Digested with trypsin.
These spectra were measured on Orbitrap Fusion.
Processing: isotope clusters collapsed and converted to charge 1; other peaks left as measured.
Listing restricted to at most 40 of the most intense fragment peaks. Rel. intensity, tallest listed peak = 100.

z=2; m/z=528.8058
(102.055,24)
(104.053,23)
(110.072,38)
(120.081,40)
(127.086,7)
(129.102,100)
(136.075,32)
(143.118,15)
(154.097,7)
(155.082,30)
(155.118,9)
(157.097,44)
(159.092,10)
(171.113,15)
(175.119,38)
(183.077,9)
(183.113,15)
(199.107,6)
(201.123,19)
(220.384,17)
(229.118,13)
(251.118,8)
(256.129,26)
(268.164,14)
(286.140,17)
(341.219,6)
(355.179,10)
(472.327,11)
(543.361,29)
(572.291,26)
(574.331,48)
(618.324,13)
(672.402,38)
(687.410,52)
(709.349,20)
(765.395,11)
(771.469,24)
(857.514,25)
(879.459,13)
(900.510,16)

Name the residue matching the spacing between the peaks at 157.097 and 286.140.
The match is glutamate (E): gap 129.043, residue mass 129.043.

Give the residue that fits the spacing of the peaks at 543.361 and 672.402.
The spacing of 129.041 matches glutamate (E), whose residue mass is 129.043.

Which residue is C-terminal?
Arginine, symbol R.

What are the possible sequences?
GVEVEALLAR
Est. probability: 99%
Next best: none found

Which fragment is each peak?
m/z 102.055: imm. E
m/z 129.102: a2
m/z 157.097: b2
m/z 175.119: y1
m/z 286.140: b3
m/z 472.327: y4
m/z 543.361: y5
m/z 672.402: y6
m/z 771.469: y7
m/z 900.510: y8

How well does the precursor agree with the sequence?
The m/z should be 528.8060 in theory, so the error is -0.4 ppm.